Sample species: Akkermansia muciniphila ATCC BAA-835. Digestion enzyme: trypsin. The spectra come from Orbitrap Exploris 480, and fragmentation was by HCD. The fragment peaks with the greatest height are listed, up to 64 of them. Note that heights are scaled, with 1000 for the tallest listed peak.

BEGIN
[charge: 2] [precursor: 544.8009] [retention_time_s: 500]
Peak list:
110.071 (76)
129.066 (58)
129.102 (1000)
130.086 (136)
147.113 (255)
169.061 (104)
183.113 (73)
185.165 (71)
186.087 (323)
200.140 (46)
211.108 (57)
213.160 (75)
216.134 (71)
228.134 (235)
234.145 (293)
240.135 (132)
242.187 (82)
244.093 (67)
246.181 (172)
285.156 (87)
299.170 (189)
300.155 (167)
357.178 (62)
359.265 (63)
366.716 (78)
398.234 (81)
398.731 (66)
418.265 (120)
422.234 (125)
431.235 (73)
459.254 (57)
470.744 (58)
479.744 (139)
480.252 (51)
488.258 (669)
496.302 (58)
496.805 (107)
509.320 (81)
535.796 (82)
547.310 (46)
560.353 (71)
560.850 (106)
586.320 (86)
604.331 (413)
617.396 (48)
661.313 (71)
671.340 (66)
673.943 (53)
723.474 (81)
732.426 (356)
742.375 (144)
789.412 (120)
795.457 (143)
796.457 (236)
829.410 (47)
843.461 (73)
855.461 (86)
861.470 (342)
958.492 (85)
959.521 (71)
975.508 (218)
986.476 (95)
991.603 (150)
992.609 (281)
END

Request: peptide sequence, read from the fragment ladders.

Precursor m/z 544.8009 at 2+ works out to 1087.587 Da neutral mass.

y series, read from the C-terminus, beginning at water plus a proton (19.018):
y1 147.113: +128.095 = K
y2 234.145: +87.032 = S
y4 418.265: +184.120 = a gap that fits A + L/I (order open)
y5 547.310: +129.045 = E
y6 604.331: +57.021 = G
y7 732.426: +128.095 = K
y8 861.470: +129.044 = E
y9 975.508: +114.038 = N
Interval from the last y ion to the full peptide (MH+): 113.09 = L/I

Take a proton (1.007) as the start and read the b series from the N-terminus:
b2 228.134: +227.127 = a gap that fits A + R, or L/I + N, or Q + V (order open)
b3 357.178: +129.044 = E
b? 671.340: +314.162 = a gap that fits K + W (order open)
b? 742.375: +71.035 = A
b? 855.461: +113.086 = L/I
MH+ less water exceeds the last b ion by 215.12, corresponding to a gap that fits K + S (order open)

Assigned peptide INEKGEALSK, theoretical mass 1087.587 Da. The steps do not tell L from I, so the letters chosen there are not shown by the ladders.

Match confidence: very high, 99%
Peak assignments: {"147.113": "y1", "234.145": "y2", "418.265": "y4", "547.310": "y5", "604.331": "y6", "732.426": "y7", "366.716": "y7++", "861.470": "y8", "431.235": "y8++", "975.508": "y9", "488.258": "y9++", "228.134": "b2", "357.178": "b3", "671.340": "b6", "742.375": "b7", "855.461": "b8", "129.102": "y1-H2O", "130.086": "y1-NH3", "216.134": "y2-H2O", "586.320": "y6-H2O", "843.461": "y8-H2O", "422.234": "y8-H2O++", "958.492": "y9-NH3", "479.744": "y9-NH3++", "211.108": "b2-NH3", "200.140": "a2", "535.796": "precursor-H2O++", "244.093": "internal NE"}